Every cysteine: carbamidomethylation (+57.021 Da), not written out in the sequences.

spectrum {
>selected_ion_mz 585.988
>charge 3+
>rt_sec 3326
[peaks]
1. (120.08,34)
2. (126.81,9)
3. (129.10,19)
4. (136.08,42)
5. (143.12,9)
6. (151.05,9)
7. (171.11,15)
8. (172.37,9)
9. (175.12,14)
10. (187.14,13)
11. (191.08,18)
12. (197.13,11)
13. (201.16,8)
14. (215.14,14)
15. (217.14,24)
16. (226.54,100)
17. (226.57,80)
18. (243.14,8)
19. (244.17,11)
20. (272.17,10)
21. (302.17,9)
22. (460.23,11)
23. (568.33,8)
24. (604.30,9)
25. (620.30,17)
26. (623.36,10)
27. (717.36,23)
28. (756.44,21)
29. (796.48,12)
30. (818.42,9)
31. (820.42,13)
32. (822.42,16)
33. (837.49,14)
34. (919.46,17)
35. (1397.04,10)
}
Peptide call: AQRPAVLTPFADNLSR (highly likely, 90%)
Mods: none
Theoretical neutral mass: 1754.9428 Da
Intensity explained: 17%
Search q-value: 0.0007
Protein match: Uncharacterized protein (FOMPIDRAFT_1027415, S8G4S6)
Position in protein: 470-485
Observed mass: 1754.942 Da
Residues whose order the peaks leave open: A1-V6, L7-T8, P9-A11, D12-S15
Annotation: 120.08 is imm F; 175.12 is y1+; 460.23 is y8++; 604.30 is y5+; 623.36 is b6+; 837.49 is b8+; 919.46 is y8+

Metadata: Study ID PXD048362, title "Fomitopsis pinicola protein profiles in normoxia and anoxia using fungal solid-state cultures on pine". Sample source (organism): Fomitopsis pinicola. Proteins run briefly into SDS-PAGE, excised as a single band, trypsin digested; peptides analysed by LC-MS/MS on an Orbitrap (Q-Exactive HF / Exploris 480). Digest: trypsin. Instrument of acquisition: Orbitrap Exploris 480.